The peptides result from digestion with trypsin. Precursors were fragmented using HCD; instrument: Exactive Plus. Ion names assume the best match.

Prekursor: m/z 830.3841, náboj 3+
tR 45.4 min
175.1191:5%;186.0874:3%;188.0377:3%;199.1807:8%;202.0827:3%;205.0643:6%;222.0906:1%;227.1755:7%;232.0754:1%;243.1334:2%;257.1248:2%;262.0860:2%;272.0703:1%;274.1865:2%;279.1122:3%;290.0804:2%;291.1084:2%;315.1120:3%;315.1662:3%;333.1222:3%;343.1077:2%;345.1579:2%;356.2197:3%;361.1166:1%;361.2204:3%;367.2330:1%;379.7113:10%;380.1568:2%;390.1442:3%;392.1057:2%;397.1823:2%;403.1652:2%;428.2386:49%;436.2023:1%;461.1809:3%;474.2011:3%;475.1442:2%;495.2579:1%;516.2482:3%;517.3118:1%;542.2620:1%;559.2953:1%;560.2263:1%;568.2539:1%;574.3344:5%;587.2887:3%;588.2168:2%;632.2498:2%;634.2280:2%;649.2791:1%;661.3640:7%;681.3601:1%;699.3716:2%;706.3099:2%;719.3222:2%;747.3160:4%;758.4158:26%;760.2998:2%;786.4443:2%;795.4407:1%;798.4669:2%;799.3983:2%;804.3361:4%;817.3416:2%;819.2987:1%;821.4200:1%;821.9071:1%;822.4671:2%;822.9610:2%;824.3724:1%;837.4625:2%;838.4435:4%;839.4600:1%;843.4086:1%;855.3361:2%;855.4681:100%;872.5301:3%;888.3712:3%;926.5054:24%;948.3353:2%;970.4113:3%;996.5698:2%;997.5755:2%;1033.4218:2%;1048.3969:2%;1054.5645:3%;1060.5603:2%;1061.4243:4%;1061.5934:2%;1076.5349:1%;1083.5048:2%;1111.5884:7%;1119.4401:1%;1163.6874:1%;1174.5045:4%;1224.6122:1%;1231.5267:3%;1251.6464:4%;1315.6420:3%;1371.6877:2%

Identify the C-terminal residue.
The residue is arginine (R).

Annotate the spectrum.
[(175.1191, "y(1)"), (274.1865, "y(2)"), (361.2204, "y(3)"), (517.3118, "y(5)"), (574.3344, "y(6)"), (661.3640, "y(7)"), (758.4158, "y(8)"), (379.7113, "y(8)^2+"), (855.4681, "y(9)"), (428.2386, "y(9)^2+"), (926.5054, "y(10)"), (1054.5645, "y(11)"), (1111.5884, "y(12)"), (1315.6420, "y(14)"), (843.4086, "y(17)^2+"), (227.1755, "b(2)"), (356.2197, "b(3)"), (516.2482, "b(4)"), (587.2887, "b(5)"), (747.3160, "b(6)"), (804.3361, "b(7)"), (1061.4243, "b(9)"), (1174.5045, "b(10)"), (1231.5267, "b(11)"), (837.4625, "y(9)-H2O"), (838.4435, "y(9)-NH3"), (1251.6464, "y(14)-CH4SO"), (199.1807, "a(2)"), (559.2953, "a(5)"), (719.3222, "a(6)"), (1033.4218, "a(9)"), (186.0874, "internal GQ"), (202.0827, "internal SGG"), (205.0643, "internal GM(ox)"), (232.0754, "internal C(cam)A"), (243.1334, "internal LE"), (257.1248, "internal GQA"), (262.0860, "internal GM(ox)G"), (272.0703, "internal EC(cam)-H2O"), (290.0804, "internal EC(cam)"), (315.1120, "internal C(cam)GP"), (333.1222, "internal M(ox)GQ"), (343.1077, "internal EC(cam)A-H2O"), (361.1166, "internal EC(cam)A"), (390.1442, "internal GM(ox)GQ"), (392.1057, "internal C(cam)AC(cam)"), (403.1652, "internal LEC(cam)"), (474.2011, "internal LEC(cam)A"), (475.1442, "internal C(cam)GPC(cam)"), (495.2579, "internal PPSGGV"), (632.2498, "internal PC(cam)IGM(ox)G")]

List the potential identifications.
  ILEC(cam)AC(cam)GPC(cam)IGM(ox)GQAPPSGGVSVR (99%)